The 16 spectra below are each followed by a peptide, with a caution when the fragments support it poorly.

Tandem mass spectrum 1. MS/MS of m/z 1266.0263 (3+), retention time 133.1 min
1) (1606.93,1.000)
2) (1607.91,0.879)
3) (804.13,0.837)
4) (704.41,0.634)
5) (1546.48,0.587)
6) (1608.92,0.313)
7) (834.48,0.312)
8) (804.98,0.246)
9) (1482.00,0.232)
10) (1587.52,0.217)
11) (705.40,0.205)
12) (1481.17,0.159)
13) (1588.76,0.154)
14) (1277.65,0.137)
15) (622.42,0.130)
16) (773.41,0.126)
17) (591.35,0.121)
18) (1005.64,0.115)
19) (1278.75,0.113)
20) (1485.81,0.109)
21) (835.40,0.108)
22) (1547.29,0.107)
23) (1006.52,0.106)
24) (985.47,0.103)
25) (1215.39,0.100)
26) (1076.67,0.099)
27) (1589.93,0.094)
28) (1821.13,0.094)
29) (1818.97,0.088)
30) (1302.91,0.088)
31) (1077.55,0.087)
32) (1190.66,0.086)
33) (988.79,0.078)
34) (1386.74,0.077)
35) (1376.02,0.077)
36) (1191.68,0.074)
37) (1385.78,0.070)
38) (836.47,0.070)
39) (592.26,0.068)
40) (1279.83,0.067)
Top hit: (+304.21)-AGSALPGFAN(+0.98)SPAGSTSVVLVPPAHGTLVPDGNK(+304.21) at M+1
Posterior probability: 0.80
Could also be: (+304.21)-AGSALPGFANSPAGSTSVVLVPPAHGTLVPDGNK(+304.21) at M+2 - 0.05
Source protein: Protein transport protein Sec16A (SEC16A, O15027) | Neutral mass: 3795.057 Da (M+1 peak)
Ion assignments for the first candidate:
591.35	b4
622.42	y3
704.41	b5
705.40	b5 M+1
773.41	a6
804.13	y13^2
834.48	y5
835.40	y5 M+1
1005.64	b8
1076.67	b9
1191.68	b10
1302.91	y24^2
1386.74	y26-H2O^2
1481.17	b29^2
1485.81	b14-H2O
1546.48	y29^2
1587.52	b31^2
1606.93	y13
1607.91	y13 M+1
1818.97	y15

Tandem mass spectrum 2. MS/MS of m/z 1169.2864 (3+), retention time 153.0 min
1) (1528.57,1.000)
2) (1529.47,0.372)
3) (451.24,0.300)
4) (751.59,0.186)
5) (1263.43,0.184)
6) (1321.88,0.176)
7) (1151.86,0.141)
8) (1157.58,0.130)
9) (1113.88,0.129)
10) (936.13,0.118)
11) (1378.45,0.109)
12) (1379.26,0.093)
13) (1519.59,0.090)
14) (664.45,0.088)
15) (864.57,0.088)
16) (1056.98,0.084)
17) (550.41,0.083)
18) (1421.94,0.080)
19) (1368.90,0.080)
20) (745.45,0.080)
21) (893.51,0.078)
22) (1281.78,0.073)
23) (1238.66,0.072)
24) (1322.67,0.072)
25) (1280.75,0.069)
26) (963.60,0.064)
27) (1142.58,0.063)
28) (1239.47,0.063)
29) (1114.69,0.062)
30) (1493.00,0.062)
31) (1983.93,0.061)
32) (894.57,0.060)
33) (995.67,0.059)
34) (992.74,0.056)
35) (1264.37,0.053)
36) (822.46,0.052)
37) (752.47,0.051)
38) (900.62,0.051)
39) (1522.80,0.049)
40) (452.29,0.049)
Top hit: (+304.21)-LVDISYGGEN(+0.98)GFNQAIELSTEVLSNVK(+304.21)
Posterior probability: 0.65
Could also be: (+304.21)-LVDISYGGENGFN(+0.98)QAIELSTEVLSNVK(+304.21) - 0.10; (+304.21)-LVDISYGGENGFNQ(+0.98)AIELSTEVLSNVK(+304.21) - 0.05
Source protein: Eukaryotic peptide chain release factor subunit 1 (ETF1, P62495) | Neutral mass: 3504.837 Da
Ion assignments for the first candidate:
451.24	y1
452.29	y1 M+1
550.41	y2
664.45	y3
745.45	b4
751.59	y4
752.47	y4 M+1
864.57	y5
900.62	b14^2
936.13	b15^2
963.60	y6
992.74	b16^2
995.67	b6
1056.98	b17^2
1113.88	b18^2
1157.58	b19^2
1238.66	b9
1239.47	b9 M+1
1263.43	b21-H2O^2
1280.75	y9
1321.88	b22^2
1378.45	b23^2
1421.94	b24^2
1519.59	b26-H2O^2
1522.80	y11
1528.57	b26^2
1983.93	b16

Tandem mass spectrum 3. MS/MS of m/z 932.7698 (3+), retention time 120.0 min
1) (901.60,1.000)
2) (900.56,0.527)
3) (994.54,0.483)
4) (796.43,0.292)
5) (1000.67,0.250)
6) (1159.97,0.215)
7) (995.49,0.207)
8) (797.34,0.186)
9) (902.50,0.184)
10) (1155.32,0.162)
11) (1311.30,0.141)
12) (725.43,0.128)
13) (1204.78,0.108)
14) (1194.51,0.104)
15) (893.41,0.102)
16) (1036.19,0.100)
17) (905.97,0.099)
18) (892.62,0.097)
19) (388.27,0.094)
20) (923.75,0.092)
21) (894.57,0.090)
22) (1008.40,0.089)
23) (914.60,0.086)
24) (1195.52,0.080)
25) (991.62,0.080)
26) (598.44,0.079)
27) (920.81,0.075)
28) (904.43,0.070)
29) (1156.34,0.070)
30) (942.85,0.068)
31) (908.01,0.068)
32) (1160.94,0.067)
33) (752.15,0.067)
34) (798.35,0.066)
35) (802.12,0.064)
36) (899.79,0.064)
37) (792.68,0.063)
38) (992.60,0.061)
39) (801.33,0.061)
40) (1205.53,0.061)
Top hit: (+304.21)-MSAMAPTPPQGEVDADC(+57.02)MDVNVR at M+1
Posterior probability: 0.90
Bonds covered: 10 of 22 | Source protein: Neurogenic locus notch homolog protein 1 (NOTCH1, P46531) | Neutral mass: 2795.288 Da (M+1 peak) | Order taken from the database: M1-M4, P6-T7, P8-E12, D14-A15, C17-D19, N21-V22
Ion assignments:
388.27	y3
725.43	b4
752.15	b12^2
796.43	b5
797.34	b5 M+1
801.33	b13^2
892.62	y16-H2O^2
893.41	y7
901.60	y16^2
994.54	b7
995.49	b7 M+1
1000.67	y18^2
1008.40	y8
1036.19	y19^2
1155.32	b19^2
1194.51	y10
1195.52	y10 M+1
1204.78	b20^2
1311.30	b22^2

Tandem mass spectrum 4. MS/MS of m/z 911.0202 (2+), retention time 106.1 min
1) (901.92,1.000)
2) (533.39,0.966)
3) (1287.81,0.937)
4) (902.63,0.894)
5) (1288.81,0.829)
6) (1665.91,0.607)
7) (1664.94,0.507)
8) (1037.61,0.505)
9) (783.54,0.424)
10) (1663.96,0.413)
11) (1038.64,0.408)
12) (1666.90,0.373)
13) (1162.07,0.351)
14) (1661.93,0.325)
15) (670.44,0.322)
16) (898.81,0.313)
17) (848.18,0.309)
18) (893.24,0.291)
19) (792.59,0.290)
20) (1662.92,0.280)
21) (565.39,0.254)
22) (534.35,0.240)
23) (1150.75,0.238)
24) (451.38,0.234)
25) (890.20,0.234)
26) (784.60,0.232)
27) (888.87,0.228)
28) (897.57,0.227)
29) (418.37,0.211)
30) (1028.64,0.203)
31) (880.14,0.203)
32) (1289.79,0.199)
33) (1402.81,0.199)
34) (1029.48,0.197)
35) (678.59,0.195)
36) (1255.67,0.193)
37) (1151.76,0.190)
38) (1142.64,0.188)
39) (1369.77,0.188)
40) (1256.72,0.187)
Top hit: (+304.21)-LDHINMNLNK(+304.21) at M+1
Posterior probability: 0.99
Bonds covered: 9 of 9 | Source protein: Erbin (ERBIN, Q96RT1) | Neutral mass: 1820.026 Da (M+1 peak) | Order taken from the database: none
Ion assignments:
418.37	b1
451.38	y1
533.39	b2
534.35	b2 M+1
565.39	y2
670.44	b3
678.59	y3
783.54	b4
784.60	b4 M+1
792.59	y4
897.57	b5
901.92	precursor-H2O^2
1028.64	b6
1037.61	y6
1038.64	y6 M+1
1142.64	b7
1150.75	y7
1151.76	y7 M+1
1255.67	b8
1256.72	b8 M+1
1287.81	y8
1288.81	y8 M+1
1369.77	b9
1402.81	y9

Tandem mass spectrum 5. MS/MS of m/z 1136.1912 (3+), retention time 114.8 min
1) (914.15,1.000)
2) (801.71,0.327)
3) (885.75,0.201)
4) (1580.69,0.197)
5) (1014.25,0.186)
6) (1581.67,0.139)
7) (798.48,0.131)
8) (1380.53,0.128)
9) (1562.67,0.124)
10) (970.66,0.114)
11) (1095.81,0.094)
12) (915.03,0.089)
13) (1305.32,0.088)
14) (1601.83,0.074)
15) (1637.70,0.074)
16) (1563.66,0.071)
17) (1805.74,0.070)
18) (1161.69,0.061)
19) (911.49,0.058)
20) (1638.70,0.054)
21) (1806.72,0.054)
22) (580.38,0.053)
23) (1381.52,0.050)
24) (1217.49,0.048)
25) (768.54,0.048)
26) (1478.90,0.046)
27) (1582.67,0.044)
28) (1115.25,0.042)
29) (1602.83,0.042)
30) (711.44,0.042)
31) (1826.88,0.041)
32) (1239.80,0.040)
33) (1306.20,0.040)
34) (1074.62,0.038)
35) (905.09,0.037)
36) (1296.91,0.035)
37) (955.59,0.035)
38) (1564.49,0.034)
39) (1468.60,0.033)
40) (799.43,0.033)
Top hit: NSMHVDM(+15.99)ADEAYSIGPAPSQQSYLSMEK(+304.21)
Posterior probability: 0.50
Could also be: NSM(+15.99)HVDMADEAYSIGPAPSQQSYLSMEK(+304.21) - 0.45
Source protein: Methylcrotonoyl-CoA carboxylase subunit alpha, mitochondrial (MCCC1, Q96RQ3) | Neutral mass: 3405.552 Da
Ion assignments for the first candidate:
580.38	y2
711.44	y3
798.48	y4
799.43	y4 M+1
801.71	y11^2
885.75	y13^2
905.09	y14-H2O^2
911.49	y5
914.15	y14^2
970.66	y15^2
1014.25	y16^2
1074.62	y6
1095.81	y17^2
1161.69	y7
1217.49	b11
1305.32	b24^2
1380.53	b12
1381.52	b12 M+1
1478.90	b27^2
1562.67	b14-H2O
1580.69	b14
1581.67	b14 M+1
1601.83	y11
1602.83	y11 M+1
1637.70	b15
1638.70	b15 M+1
1805.74	b17
1806.72	b17 M+1
1826.88	y14

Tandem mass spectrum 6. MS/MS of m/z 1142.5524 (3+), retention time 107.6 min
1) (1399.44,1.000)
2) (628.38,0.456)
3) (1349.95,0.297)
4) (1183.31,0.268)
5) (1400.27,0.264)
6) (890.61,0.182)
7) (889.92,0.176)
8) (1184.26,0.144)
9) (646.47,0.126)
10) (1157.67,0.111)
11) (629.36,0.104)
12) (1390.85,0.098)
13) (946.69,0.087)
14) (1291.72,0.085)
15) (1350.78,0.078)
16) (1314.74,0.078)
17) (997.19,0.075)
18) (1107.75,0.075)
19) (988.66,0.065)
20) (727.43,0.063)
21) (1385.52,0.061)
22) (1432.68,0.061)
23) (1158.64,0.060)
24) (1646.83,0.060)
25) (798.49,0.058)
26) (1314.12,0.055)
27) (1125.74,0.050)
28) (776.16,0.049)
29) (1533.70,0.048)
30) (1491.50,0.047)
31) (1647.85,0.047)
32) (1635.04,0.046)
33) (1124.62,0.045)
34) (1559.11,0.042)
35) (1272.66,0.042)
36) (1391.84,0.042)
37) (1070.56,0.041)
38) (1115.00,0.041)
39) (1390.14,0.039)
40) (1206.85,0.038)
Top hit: (+304.21)-GREETVAEDVC(+57.02)IDLTC(+57.02)DSGSQAVPSPATR at M+1
Posterior probability: 0.99
Bonds covered: 14 of 28 | Source protein: TP53-binding protein 1 (TP53BP1, Q12888) | Neutral mass: 3424.635 Da (M+1 peak) | Order taken from the database: G1-D9, I12-D13, S20-Q21, P24-S25, P26-R29
Ion assignments:
628.38	y6
629.36	y6 M+1
646.47	b9^2
727.43	y7
776.16	b11^2
798.49	y8
889.92	b13^2
946.69	b14^2
997.19	b15^2
1070.56	y11
1157.67	y12
1206.85	b19^2
1272.66	y13
1291.72	b9
1314.12	b21^2
1349.95	b22^2
1390.85	b10
1391.84	b10 M+1
1399.44	b23^2
1432.68	y14
1491.50	b25^2
1533.70	y15

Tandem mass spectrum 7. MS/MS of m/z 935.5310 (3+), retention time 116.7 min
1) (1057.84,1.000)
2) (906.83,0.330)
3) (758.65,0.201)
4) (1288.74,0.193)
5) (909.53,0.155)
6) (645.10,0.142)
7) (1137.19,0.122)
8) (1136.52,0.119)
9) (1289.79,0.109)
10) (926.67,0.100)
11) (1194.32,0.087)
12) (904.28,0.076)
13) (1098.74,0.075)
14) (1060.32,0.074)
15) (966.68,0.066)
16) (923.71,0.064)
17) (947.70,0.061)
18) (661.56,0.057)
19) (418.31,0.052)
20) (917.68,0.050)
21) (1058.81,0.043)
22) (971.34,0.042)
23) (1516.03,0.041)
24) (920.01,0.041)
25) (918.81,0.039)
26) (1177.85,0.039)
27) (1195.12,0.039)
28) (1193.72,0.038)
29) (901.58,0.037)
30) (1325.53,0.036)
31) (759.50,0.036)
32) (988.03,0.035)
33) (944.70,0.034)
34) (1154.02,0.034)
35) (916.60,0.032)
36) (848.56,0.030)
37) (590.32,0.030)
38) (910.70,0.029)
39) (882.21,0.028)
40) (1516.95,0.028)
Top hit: (+304.21)-LPGQLLPGHGLQPPQGPPGGQAGGLR at M+1
Posterior probability: 0.55
Neutral mass: 2803.571 Da (M+1 peak)
Ion assignments:
418.31	b1
645.10	y14^2
758.65	b12^2
909.53	y10
926.67	b6
966.68	y11
1193.72	y25^2
1288.74	y14
1289.79	y14 M+1
1516.03	b12
1516.95	b12 M+1

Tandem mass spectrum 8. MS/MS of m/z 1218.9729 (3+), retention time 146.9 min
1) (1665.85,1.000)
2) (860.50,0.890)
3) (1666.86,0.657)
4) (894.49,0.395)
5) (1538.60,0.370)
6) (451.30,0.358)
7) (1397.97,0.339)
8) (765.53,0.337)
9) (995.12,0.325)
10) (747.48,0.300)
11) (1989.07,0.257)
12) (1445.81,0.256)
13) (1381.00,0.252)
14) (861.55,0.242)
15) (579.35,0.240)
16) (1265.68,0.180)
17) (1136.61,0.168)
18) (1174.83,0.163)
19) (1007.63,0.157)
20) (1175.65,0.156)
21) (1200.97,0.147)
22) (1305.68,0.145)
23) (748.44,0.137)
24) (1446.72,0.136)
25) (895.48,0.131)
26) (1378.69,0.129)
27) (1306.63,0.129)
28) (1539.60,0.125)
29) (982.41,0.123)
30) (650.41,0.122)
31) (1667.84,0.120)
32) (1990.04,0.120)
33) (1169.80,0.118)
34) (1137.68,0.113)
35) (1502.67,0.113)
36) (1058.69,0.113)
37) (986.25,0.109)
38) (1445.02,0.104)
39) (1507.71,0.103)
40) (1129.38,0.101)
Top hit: (+304.21)-NTNILPTEEEGYPLLSAEIEEIEDAQK(+304.21) at M+1
Posterior probability: 0.50
Could also be: (+304.21)-N(+0.98)TNILPTEEEGYPLLSAEIEEIEDAQK(+304.21) - 0.35; (+304.21)-NTN(+0.98)ILPTEEEGYPLLSAEIEEIEDAQK(+304.21) - 0.15
Source protein: Multiple PDZ domain protein (MPDZ, O75970) | Neutral mass: 3653.897 Da (M+1 peak)
Ion assignments for the first candidate:
451.30	y1
579.35	y2
650.41	y3
747.48	b4
765.53	y4
860.50	b5
861.55	b5 M+1
894.49	y5
895.48	y5 M+1
986.25	b15-H2O^2 or y15-H2O^2
995.12	y15^2 or b15^2
1007.63	y6
1058.69	b7
1136.61	y7
1137.68	y7 M+1
1169.80	y18^2
1265.68	y8
1378.69	y9
1381.00	b22^2
1397.97	y22^2
1502.67	b24^2 or b11
1507.71	y10
1538.60	b25^2
1665.85	y12 or b12
1989.07	y15 or b15

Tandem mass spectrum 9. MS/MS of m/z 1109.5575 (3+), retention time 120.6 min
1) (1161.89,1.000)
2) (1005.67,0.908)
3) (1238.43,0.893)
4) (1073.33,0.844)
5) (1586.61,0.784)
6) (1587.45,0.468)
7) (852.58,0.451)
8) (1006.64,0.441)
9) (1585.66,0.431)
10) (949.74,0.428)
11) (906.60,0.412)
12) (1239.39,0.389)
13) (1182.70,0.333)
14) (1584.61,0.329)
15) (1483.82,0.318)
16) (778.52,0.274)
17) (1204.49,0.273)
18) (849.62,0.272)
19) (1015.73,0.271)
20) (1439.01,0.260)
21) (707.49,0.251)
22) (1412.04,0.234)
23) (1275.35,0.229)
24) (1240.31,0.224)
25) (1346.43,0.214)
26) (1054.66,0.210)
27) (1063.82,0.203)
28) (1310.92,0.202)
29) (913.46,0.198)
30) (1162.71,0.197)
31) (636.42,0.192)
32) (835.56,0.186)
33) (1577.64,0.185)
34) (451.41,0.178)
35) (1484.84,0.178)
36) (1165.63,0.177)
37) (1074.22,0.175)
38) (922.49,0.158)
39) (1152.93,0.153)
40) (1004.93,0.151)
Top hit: (+304.21)-SIMAAAGVPVVEGYH(+57.02)GEDQSDQC(+57.02)LK(+304.21)
Posterior probability: 0.65
Neutral mass: 3325.651 Da
Ion assignments:
451.41	y1
636.42	b3
707.49	b4
778.52	b5
835.56	y4-NH3
849.62	b6
852.58	y4
906.60	b7
913.46	b15-H2O^2
922.49	b15^2
949.74	y13^2
1005.67	b8
1006.64	b8 M+1
1015.73	b17^2
1054.66	y6
1063.82	y15^2
1073.33	b18^2
1161.89	y17^2
1165.63	y7-NH3
1182.70	y7
1238.43	b21^2
1275.35	y20^2
1310.92	y21^2
1346.43	y22^2
1412.04	y23^2
1439.01	b24^2
1483.82	y10
1484.84	y10 M+1

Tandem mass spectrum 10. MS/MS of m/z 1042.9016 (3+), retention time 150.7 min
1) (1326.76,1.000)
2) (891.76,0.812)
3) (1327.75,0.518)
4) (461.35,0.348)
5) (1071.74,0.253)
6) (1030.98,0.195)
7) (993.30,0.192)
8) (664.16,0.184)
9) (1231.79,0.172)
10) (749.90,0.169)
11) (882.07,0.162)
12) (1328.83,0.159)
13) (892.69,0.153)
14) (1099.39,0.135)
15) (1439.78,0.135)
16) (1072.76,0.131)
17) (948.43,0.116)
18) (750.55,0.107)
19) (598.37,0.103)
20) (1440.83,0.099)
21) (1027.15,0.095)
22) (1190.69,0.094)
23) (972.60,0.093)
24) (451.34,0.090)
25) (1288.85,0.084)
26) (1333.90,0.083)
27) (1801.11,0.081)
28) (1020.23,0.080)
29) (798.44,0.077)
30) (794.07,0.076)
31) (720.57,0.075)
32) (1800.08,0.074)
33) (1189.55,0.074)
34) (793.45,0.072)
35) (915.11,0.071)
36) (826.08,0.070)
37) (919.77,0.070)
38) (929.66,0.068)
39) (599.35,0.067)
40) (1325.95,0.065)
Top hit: (+304.21)-GVPGPFLVC(+57.02)GPLSTLPNWMAEFK(+304.21) at M+1
Posterior probability: 0.60
Could also be: (+304.21)-GVPGPFLVC(+57.02)GPLSTLPN(+0.98)WMAEFK(+304.21) - 0.35
Source protein: Lymphoid-specific helicase (HELLS, Q9NRZ9) | Neutral mass: 3125.683 Da (M+1 peak)
Ion assignments for the first candidate:
451.34	y1
461.35	b2
598.37	y2
664.16	y8^2
720.57	y9^2
749.90	b12^2
793.45	b13^2
798.44	y4
891.76	b15-H2O^2
919.77	y13^2
929.66	y5
948.43	y14^2
972.60	b7
1071.74	b8
1072.76	b8 M+1
1099.39	b18^2
1231.79	b9
1288.85	b10
1326.76	y8
1327.75	y8 M+1
1439.78	y9
1440.83	y9 M+1
1800.08	b15
1801.11	b15 M+1

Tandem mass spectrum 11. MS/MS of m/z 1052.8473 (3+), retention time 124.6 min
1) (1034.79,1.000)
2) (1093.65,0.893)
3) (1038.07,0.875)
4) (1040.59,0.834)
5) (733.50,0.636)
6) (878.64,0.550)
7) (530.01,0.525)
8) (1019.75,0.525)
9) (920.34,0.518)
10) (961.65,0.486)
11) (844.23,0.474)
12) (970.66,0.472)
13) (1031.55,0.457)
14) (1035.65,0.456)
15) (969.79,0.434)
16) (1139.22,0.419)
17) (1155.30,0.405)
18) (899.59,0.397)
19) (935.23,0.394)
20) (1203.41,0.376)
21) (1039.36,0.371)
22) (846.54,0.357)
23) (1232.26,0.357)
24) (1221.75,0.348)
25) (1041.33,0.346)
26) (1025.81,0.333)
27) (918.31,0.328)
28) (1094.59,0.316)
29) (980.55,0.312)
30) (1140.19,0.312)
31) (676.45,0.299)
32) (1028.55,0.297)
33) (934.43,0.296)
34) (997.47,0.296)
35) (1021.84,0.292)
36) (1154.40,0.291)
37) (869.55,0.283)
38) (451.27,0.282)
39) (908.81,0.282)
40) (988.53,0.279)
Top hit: (+304.21)-WATDQEDC(+57.02)SDQDLAGTPDLGPQK(+304.21) at M+1
Posterior probability: 0.85
Bonds covered: 8 of 22 | Source protein: Protein cordon-bleu (COBL, O75128) | Neutral mass: 3155.520 Da (M+1 peak) | Order taken from the database: W1-D12, G15-P17, P21-Q22
Ion assignments:
451.27	y1
676.45	y3
733.50	y4
846.54	y5
869.55	b12-H2O^2
878.64	b12^2
935.23	b13^2
961.65	y6
970.66	b14^2

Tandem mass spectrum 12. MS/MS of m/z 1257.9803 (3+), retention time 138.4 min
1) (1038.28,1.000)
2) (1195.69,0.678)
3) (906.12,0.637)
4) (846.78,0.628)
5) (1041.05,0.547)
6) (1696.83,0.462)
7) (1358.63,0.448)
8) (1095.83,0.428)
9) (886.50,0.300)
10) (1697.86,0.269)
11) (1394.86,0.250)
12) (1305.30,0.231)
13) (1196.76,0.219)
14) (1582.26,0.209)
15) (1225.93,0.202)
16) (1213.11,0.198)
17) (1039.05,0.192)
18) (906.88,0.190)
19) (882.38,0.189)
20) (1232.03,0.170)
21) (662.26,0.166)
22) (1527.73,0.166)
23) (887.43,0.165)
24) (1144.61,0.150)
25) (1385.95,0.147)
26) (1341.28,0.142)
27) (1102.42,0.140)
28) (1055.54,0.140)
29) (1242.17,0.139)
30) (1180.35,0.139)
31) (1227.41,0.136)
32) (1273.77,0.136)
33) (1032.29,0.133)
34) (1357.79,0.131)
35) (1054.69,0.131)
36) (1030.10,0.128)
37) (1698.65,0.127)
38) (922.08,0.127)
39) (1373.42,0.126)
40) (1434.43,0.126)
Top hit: (+304.21)-TPSTMENDSSNLDPSQAPSLAQPLVFSNSK(+304.21) at M+1
Posterior probability: 0.35
Could also be: (+304.21)-TPSTMENDSSN(+0.98)LDPSQAPSLAQPLVFSNSK(+304.21) - 0.30; (+304.21)-TPSTMEN(+0.98)DSSNLDPSQAPSLAQPLVFSNSK(+304.21) - 0.15; (+304.21)-TPSTMENDSSNLDPSQ(+0.98)APSLAQPLVFSNSK(+304.21) - 0.05
Source protein: Ubiquitin-associated protein 2-like (UBAP2L, Q14157) | Neutral mass: 3770.919 Da (M+1 peak)
Ion assignments for the first candidate:
846.78	y13^2
882.38	y14^2
886.50	y5
887.43	y5 M+1
1038.28	y17^2
1095.83	y18^2
1180.35	b20-H2O^2 or b8
1195.69	y8
1196.76	y8 M+1
1394.86	y10
1434.43	b25-H2O^2
1696.83	b13
1697.86	b13 M+1

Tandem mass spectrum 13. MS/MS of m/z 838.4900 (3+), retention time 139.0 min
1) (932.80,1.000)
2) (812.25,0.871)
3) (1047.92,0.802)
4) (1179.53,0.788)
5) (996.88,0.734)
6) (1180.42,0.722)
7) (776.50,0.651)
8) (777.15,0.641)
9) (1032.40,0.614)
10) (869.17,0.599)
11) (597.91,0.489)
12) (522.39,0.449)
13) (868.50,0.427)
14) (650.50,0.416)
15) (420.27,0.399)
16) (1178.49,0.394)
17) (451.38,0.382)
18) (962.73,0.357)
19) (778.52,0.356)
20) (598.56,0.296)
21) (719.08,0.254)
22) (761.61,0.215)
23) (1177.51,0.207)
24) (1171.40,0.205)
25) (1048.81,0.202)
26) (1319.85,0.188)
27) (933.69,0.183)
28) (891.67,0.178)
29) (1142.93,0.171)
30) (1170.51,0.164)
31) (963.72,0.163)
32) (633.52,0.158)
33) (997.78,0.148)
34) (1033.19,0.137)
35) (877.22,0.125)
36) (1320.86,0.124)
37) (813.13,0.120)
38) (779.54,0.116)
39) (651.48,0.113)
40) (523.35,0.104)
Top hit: (+304.21)-N(+0.98)K(+304.21)LNDLEDALQQAK(+304.21)
Posterior probability: 0.85
Could also be: (+304.21)-NK(+304.21)LN(+0.98)DLEDALQQAK(+304.21) - 0.15
Precursor mass error: +6.5 ppm | Bonds covered: 9 of 13 | Source protein: Keratin, type II cytoskeletal 1 (KRT1, P04264) | Neutral mass: 2512.448 Da | Order taken from the database: K2-D5, L6-E7
Ion assignments for the first candidate:
420.27	b1
451.38	y1
522.39	y2
523.35	y2 M+1
597.91	b5^2
633.52	y3-NH3
650.50	y3
651.48	y3 M+1
719.08	b7^2
776.50	b8^2
778.52	y4
779.54	y4 M+1
812.25	b9^2
868.50	b10^2
891.67	y5
932.80	b11^2
962.73	y6
963.72	y6 M+1
996.88	b12^2
1032.40	b13^2
1047.92	y13^2
1319.85	y9
1320.86	y9 M+1

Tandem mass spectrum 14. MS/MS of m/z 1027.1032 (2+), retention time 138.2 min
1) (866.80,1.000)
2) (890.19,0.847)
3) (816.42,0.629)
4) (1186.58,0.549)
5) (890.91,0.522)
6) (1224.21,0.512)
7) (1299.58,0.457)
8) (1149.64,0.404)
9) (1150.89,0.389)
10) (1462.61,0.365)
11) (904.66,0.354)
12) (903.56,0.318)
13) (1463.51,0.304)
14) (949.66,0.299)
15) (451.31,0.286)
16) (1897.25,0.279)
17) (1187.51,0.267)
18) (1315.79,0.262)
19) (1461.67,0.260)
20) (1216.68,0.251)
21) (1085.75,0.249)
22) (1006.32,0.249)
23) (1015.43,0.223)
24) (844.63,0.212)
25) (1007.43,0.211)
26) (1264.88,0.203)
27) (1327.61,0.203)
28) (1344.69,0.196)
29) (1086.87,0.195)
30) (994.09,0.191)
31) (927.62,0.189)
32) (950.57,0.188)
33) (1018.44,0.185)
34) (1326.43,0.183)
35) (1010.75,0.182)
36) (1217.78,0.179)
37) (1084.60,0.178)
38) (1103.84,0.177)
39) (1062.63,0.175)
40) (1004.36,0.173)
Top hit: (+304.21)-ELQIDSLLQQEK(+304.21) at M+1
Posterior probability: 0.99
Bonds covered: 7 of 11 | Source protein: Hyaluronan mediated motility receptor (HMMR, O75330) | Neutral mass: 2052.192 Da (M+1 peak) | Order taken from the database: E1-I4, Q10-E11
Ion assignments:
451.31	y1
903.56	b5
949.66	y5
950.57	y5 M+1
1062.63	y6
1085.75	b7-H2O
1086.87	b7-H2O M+1
1149.64	y7
1216.68	b8
1217.78	b8 M+1
1264.88	y8
1344.69	b9

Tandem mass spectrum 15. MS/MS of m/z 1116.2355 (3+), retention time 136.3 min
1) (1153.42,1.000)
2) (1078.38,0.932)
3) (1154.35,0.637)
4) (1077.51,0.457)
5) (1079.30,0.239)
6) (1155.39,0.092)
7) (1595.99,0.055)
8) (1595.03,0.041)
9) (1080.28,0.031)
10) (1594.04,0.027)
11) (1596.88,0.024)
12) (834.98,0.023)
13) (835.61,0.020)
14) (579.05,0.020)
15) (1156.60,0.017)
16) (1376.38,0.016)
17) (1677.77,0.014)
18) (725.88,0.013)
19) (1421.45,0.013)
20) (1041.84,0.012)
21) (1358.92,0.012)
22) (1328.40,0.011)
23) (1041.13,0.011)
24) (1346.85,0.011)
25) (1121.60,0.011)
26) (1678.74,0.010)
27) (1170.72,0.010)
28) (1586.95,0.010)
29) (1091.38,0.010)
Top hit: (+304.21)-AEGEWEDQEALDYFSDK(+304.21)ESGK(+304.21) at M+1
Posterior probability: 0.85
Bonds covered: 2 of 20 | Source protein: Bcl-2-associated transcription factor 1 (BCLAF1, Q9NYF8) | Neutral mass: 3345.685 Da (M+1 peak) | Order taken from the database: A1-D12, Y13-D16, K17-K21
Ion assignments:
579.05	y5^2
834.98	y9^2
1677.77	b12
1678.74	b12 M+1

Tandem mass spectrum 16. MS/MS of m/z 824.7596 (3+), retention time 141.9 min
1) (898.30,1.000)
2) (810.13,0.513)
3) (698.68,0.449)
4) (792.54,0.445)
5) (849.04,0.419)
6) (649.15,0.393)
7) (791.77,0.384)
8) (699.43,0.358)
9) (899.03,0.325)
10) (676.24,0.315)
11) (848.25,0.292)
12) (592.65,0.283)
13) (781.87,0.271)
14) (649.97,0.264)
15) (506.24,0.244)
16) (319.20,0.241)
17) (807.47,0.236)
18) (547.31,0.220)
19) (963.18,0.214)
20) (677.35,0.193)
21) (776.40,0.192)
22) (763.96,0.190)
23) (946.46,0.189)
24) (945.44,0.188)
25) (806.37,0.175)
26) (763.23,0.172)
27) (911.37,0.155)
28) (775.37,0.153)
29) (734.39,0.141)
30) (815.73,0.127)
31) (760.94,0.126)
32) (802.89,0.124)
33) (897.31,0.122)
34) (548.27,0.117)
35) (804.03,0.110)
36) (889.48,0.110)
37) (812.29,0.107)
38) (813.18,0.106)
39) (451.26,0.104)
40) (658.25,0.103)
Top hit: (+304.21)-MYLGEGEVLVEGLVEEENR at M+3
Posterior probability: 0.80
Could also be: (+304.21)-MYLGEGEVLVEGLVEEEN(+0.98)R at M+2 - 0.10
Source protein: Dystonin (DST, Q03001) | Neutral mass: 2471.257 Da (M+3 peak)
Ion assignments for the first candidate:
547.31	y4
649.15	b9^2
658.25	y5-H2O
676.24	y5
698.68	b10^2
763.23	b11^2
775.37	y6
791.77	b12^2
848.25	b13^2
897.31	b14^2
898.30	b5
945.44	y8

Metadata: Derived from Homo sapiens. Biotin labeling (500 µM, 1 h), streptavidin pulldown, on-bead trypsin digestion, TMT10plex labeling, high-pH reversed-phase fractionation into 8 fractions; nano-LC C18 on Orbitrap Fusion with multinotch SPS-MS3; Proteome Discoverer 2.4. The sample: strain: HEK293A; material: cells; extract: streptavidin pulldown of biotinylated proteins; multiplexed conditions: Galphaq(Q209L)-TurboID, Galphaq(wild type)-TurboID, TurboID-CaaX control. Proteolysis: trypsin. The measurements used Orbitrap Fusion as the mass spectrometer and CID for fragmentation. Fragment tolerance: 0.5 m/z.